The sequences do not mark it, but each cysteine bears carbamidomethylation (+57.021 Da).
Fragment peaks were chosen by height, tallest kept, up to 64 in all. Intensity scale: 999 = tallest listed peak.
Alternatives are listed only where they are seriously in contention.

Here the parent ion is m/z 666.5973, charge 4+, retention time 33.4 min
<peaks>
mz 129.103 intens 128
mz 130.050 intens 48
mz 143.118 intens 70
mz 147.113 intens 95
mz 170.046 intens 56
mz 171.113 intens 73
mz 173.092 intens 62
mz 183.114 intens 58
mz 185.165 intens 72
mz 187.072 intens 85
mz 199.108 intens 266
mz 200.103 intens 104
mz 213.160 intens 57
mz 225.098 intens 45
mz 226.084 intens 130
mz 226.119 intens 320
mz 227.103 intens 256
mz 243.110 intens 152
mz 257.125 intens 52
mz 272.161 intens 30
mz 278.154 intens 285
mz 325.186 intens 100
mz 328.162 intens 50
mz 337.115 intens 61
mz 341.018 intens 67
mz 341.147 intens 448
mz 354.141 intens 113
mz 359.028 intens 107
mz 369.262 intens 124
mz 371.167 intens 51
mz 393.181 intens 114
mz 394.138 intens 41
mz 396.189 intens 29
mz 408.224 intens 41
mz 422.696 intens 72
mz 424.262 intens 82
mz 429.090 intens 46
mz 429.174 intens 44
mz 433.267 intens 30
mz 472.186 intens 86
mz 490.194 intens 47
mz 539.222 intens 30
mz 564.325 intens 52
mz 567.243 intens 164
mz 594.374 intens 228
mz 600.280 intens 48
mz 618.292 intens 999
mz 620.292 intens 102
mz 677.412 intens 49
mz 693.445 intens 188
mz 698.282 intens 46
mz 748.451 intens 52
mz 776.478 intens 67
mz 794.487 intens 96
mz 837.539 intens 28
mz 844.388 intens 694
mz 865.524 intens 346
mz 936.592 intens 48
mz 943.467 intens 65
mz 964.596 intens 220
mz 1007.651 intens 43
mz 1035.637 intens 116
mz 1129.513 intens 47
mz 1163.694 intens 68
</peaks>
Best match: VLRPQVTAVAQQNQGEVPEPQDMK via the M+1 peak
ID confidence: 90%
PTMs: none
Formula: C113H188N34O38S
Matched intensity: 85%
Protein's organism: Homo sapiens
Observed mass: 2662.360 Da (M+1 peak)
Labelled peaks: y1-H2O at 129.103; int. AV-CO at 143.118; y1 at 147.113; int. AV at 171.113; int. TA at 173.092; a2 at 185.165; int. GE at 187.072; int. PE-CO at 199.108; int. AQ at 200.103; b2 at 213.160; int. PQ at 226.119; int. PE at 227.103; int. QN at 243.110; int. QQ at 257.125; int. VTA at 272.161; y2 at 278.154; int. PQV at 325.186; int. AQQ at 328.162; int. PQD at 341.147; b3 at 369.262; int. QQN at 371.167; y3 at 393.181; y7(2+) at 422.696; b8-H2O(2+) at 424.262; int. NQGE at 429.174; b8(2+) at 433.267; int. PQDM at 472.186; int. PEPQD at 567.243; b5 at 594.374; y5-H2O at 600.280; y5 at 618.292; y11-H2O(2+) at 620.292; b6 at 693.445; int. PEPQDM at 698.282; b7-H2O at 776.478; b7 at 794.487; y7 at 844.388; b8 at 865.524; y8 at 943.467; b9 at 964.596; b10 at 1035.637; y10 at 1129.513; b11 at 1163.694

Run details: organism=Homo sapiens. Proteins were cut into peptides with trypsin. Ions fragmented via HCD.